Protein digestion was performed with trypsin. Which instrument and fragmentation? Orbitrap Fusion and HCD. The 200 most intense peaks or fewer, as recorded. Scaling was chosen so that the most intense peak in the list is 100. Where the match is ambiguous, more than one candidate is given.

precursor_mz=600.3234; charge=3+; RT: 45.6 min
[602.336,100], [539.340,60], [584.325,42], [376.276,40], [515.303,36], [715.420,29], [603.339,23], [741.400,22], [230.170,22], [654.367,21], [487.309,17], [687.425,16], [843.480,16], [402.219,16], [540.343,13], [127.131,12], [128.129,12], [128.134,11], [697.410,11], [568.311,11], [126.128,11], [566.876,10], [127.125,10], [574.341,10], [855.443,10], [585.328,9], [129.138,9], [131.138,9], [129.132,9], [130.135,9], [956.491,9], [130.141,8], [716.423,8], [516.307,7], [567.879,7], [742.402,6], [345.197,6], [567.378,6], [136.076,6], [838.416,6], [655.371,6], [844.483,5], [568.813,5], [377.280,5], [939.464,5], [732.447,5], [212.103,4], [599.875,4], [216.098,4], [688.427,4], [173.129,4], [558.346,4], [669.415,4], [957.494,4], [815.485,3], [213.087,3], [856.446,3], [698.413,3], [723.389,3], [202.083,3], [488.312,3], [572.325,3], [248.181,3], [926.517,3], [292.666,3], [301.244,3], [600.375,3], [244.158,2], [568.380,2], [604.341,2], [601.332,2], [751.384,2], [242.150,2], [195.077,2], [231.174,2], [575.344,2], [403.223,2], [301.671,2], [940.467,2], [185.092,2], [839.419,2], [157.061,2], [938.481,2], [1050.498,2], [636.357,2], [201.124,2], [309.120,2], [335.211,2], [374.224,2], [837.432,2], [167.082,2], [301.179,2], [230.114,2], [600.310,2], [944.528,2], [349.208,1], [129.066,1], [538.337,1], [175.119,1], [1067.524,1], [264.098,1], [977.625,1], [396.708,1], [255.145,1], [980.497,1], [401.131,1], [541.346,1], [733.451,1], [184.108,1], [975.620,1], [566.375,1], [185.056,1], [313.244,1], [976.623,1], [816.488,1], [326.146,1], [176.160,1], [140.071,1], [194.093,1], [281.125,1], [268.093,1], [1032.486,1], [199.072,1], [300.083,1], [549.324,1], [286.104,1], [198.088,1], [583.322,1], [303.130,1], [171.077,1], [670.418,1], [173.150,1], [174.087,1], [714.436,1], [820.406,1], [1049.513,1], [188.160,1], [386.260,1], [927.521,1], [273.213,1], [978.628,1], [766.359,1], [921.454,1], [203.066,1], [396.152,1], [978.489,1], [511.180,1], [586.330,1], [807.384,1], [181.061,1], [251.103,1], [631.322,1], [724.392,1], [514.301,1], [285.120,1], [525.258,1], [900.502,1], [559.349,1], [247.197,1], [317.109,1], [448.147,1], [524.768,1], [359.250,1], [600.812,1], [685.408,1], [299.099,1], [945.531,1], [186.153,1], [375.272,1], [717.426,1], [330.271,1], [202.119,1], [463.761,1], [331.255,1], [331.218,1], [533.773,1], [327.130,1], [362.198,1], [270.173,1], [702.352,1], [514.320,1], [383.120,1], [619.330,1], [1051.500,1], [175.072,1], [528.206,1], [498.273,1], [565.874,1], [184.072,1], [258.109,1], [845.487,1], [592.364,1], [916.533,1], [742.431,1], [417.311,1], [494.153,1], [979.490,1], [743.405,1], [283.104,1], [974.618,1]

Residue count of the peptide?
12 residues long.

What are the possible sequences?
1. [TMT6plex]-DGISIQTNSDYK[TMT6plex] (prob. 99%)

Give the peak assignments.
* 602.336 = b4
* 539.340 = y2
* 584.325 = b4-H2O
* 376.276 = y1
* 515.303 = b3
* 715.420 = b5
* 603.339 = b4 isotope
* 741.400 = y4
* 230.170 = cleaved tag
* 654.367 = y3
* 487.309 = a3
* 687.425 = a5
* 843.480 = b6
* 402.219 = b2
* 540.343 = y2 isotope
* 127.131 = reporter ion
* 128.129 = reporter ion
* 128.134 = reporter ion
* 697.410 = b5-H2O
* 126.128 = reporter ion
* 127.125 = reporter ion
* 574.341 = a4
* 855.443 = y5
* 585.328 = b4-H2O isotope
* 129.138 = reporter ion
* 131.138 = reporter ion
* 129.132 = reporter ion
* 130.135 = reporter ion
* 956.491 = y6
* 130.141 = reporter ion
* 716.423 = b5 isotope
* 516.307 = b3 isotope
* 742.402 = y4 isotope
* 345.197 = b1
* 136.076 = Y immonium
* 838.416 = y5-NH3
* 655.371 = y3 isotope
* 844.483 = b6 isotope
* 377.280 = y1 isotope
* 939.464 = y6-NH3
* 212.103 = internal-QT-H2O
* 216.098 = internal-TN
* 688.427 = a5 isotope
* 173.129 = internal-IS-CO
* 957.494 = y6 isotope
* 815.485 = a6
* 856.446 = y5 isotope
* 698.413 = b5-H2O isotope
* 723.389 = y4-H2O
* 202.083 = internal-NS
* 488.312 = a3 isotope
* 926.517 = b7-H2O
* 604.341 = b4 2nd isotope
* 242.150 = internal-IQ
* 231.174 = cleaved tag isotope
* 575.344 = a4 isotope
* 403.223 = b2 isotope
* 940.467 = y6-NH3 isotope
* 839.419 = y5-NH3 isotope
* 938.481 = y6-H2O
* 636.357 = y3-H2O
* 201.124 = internal-IS
* 374.224 = a2
* 837.432 = y5-H2O
* 230.114 = internal-QT
* 944.528 = b7
* 1067.524 = y7-NH3
* 541.346 = y2 2nd isotope
* 185.056 = internal-SD-H2O
* 816.488 = a6 isotope
* 198.088 = internal-TN-H2O
* 303.130 = internal-TNS
* 174.087 = internal-NS-CO
* 927.521 = b7-H2O isotope
* 203.066 = internal-SD
* 586.330 = b4-H2O 2nd isotope
* 724.392 = y4-H2O isotope
* 285.120 = internal-TNS-H2O
* 317.109 = internal-NSD
* 359.250 = y1-NH3
* 299.099 = internal-NSD-H2O
* 945.531 = b7 isotope
* 717.426 = b5 2nd isotope
* 202.119 = internal-QT-CO
* 533.773 = y7-H2O^2
* 362.198 = y4-H2O^2
* 270.173 = y2^2
* 175.072 = internal-SD-CO
* 184.072 = internal-NS-H2O
* 845.487 = b6 2nd isotope
* 916.533 = a7
* 743.405 = y4 2nd isotope